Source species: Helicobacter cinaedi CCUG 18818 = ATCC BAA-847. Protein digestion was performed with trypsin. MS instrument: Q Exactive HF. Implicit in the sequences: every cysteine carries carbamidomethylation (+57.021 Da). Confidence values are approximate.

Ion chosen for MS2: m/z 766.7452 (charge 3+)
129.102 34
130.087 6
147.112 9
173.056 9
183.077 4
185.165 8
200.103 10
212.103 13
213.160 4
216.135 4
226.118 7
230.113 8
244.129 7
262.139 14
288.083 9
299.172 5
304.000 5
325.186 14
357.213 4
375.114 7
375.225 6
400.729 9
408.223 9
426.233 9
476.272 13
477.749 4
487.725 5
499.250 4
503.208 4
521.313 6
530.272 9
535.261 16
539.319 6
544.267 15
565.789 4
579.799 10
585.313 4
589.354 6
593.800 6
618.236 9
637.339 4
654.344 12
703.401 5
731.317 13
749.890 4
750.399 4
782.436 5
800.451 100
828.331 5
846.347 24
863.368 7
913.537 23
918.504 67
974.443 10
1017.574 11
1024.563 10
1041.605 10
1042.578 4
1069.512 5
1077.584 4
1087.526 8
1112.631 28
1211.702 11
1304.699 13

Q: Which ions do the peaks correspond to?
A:
y1	147.112
y2	262.139
y3	375.225
y4	476.272
y5	589.354
y6	703.401
y7	800.451
y7++	400.729
y8	913.537
y10	1112.631
y11	1211.702
b2	173.056
b3	288.083
b4	375.114
b5	503.208
b6	618.236
b7	731.317
b8	846.347
b9	974.443
b9++	487.725
b10	1087.526
b10++	544.267
b11++	593.800
b14++	749.890
y1-H2O	129.102
y1-NH3	130.087
y2-H2O	244.129
y3-H2O	357.213
y7-H2O	782.436
y9-NH3	1024.563
b8-H2O	828.331
b10-H2O	1069.512
b10-H2O++	535.261
internal LV-CO	185.165
internal AQ	200.103
internal PN	212.103
internal LV	213.160
internal SK	216.135
internal VAQ	299.172
internal LPN	325.186
internal PNLT	426.233
internal PNLTL	539.319
internal PNLTLD	654.344
b14++ isotope	750.399

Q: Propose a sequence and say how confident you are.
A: N(+0.98)GDSKDLDKLVAQLPNLTLDK, 98%

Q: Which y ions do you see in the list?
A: y1, y2, y3, y4, y5, y6, y7, y8, y10 and y11.

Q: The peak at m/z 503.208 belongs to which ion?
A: m/z 503.208 represents b5, namely the first 5 residues (NGDSK), charge 1+.